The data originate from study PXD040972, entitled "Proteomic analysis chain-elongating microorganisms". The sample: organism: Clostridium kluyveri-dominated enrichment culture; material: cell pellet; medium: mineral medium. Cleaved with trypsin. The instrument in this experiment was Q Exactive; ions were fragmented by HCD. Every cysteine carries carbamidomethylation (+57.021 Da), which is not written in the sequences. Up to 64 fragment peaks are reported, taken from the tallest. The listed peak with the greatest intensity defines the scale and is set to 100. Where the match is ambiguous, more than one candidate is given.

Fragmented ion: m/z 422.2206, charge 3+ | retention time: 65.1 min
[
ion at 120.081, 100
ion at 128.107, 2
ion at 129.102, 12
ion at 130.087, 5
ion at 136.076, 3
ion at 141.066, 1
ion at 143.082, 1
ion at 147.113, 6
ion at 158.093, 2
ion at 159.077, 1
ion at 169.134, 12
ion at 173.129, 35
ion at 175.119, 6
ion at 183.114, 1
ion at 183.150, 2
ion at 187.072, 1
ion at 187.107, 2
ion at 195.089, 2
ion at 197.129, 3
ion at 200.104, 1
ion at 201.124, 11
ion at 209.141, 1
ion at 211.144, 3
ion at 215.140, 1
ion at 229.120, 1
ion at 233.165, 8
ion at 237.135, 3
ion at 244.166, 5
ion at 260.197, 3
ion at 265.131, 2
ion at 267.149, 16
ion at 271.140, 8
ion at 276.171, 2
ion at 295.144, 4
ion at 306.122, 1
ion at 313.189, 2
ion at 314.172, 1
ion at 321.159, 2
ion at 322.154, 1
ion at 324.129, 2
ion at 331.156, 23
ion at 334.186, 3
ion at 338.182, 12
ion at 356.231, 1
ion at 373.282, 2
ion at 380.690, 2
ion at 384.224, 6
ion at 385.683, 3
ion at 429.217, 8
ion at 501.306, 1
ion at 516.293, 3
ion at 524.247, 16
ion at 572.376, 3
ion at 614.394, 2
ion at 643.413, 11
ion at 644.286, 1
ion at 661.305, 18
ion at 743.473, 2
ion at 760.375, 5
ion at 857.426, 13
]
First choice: FFIPVHGEYR
P(correct): 99%
PTMs: none | Formula: C62H85N15O14 | Monoisotopic mass: 1263.6400 Da | Error: -0.1 ppm | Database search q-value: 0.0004 | Order not shown by the fragments: G7-E8
Ions assigned: Imm-F (120.081) | Imm-Y (136.076) | y1-NH3 (158.093) | GE-CO internal (159.077) | PV-CO internal (169.134) | y1 (175.119) | IP-CO internal (183.150) | GE internal (187.072) | HG internal (195.089) | PV internal (197.129) | VH-CO internal (209.141) | IP internal (211.144) | VH internal (237.135) | a2 (267.149) | b2 (295.144) | HGE-H2O internal (306.122) | y2-NH3 (321.159) | y5-H2O 2+ (322.154) | HGE internal (324.129) | y5 2+ (331.156) | PVH internal (334.186) | y2 (338.182) | y6 2+ (380.690) | y7 2+ (429.217) | y4 (524.247) | y5 (661.305) | y6 (760.375) | y7 (857.426)